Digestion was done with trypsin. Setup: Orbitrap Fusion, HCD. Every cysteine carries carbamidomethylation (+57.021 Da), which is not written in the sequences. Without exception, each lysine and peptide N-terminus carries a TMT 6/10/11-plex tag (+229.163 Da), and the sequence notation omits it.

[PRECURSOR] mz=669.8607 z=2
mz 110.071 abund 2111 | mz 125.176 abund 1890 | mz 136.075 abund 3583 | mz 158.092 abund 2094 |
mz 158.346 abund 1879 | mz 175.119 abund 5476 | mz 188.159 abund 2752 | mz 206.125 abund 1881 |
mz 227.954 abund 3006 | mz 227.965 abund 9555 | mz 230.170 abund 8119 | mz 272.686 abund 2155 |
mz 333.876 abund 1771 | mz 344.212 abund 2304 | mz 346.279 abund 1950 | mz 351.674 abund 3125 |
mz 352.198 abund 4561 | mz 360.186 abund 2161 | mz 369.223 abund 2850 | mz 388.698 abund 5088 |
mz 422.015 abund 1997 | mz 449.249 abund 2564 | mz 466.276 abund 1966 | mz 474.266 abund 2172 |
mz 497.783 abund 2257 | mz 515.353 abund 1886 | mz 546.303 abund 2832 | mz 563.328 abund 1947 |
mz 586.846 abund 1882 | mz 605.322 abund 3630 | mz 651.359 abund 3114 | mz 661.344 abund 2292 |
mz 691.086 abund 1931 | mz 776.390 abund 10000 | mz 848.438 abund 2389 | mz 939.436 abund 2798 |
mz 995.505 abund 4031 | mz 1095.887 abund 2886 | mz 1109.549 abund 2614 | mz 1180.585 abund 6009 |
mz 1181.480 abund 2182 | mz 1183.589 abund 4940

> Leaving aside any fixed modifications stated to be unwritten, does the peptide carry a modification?
None.

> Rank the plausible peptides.
NFNNGPPPPR
Match probability: 99%

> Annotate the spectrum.
175.119 [y1]; 369.223 [y3]; 466.276 [y4]; 563.328 [y5]; 848.438 [y8]; 995.505 [y9]; 344.212 [b1]; 605.322 [b3]; 776.390 [b5]; 158.092 [y1-NH3]; 352.198 [y3-NH3]; 449.249 [y4-NH3]; 546.303 [y5-NH3]; 661.344 [precursor-NH3 2+]; 230.170 [intact tag]